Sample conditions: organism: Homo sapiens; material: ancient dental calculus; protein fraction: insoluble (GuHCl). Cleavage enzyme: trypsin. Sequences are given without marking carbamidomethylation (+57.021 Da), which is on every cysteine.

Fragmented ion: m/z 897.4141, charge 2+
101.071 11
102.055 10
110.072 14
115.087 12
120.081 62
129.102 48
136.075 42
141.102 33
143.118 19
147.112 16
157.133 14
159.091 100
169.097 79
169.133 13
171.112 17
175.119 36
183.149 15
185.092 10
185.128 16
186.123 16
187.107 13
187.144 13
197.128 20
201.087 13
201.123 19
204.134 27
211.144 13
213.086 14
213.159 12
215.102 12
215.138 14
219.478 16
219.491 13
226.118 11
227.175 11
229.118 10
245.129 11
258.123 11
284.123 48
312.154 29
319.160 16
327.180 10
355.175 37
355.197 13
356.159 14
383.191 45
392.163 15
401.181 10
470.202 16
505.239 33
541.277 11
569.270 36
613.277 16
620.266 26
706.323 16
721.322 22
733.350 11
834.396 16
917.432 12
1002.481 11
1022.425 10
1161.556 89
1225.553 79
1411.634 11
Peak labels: 120.08 [imm F], 129.10 [y1-H2O], 147.11 [y1], 159.09 [imm W], 186.12 [y2-H2O], 187.11 [a2], 204.13 [y2], 215.10 [b2], 284.12 [internal DPA], 312.15 [b3], 319.16 [y3], 355.18 [internal PAW], 355.20 [a4], 383.19 [b4], 392.16 [internal PFM(ox)], 470.20 [internal DPAW], 505.24 [y4], 541.28 [a5], 569.27 [b5], 613.28 [y10 2+], 620.27 [y5], 706.32 [y11 2+], 721.32 [internal PFM(ox)TLD], 733.35 [y6], 834.40 [y7], 917.43 [y8-CH4SO], 1161.56 [y10-CH4SO], 1225.55 [y10], 1411.63 [y11]
Leading candidate: VDPAWPFM(ox)TLDWDGK, 0.98
Calculated monoisotopic mass: 1792.8131 Da
Error: +0.3 ppm
Explained intensity: 60%
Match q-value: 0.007
Termini: one end was not made by the enzyme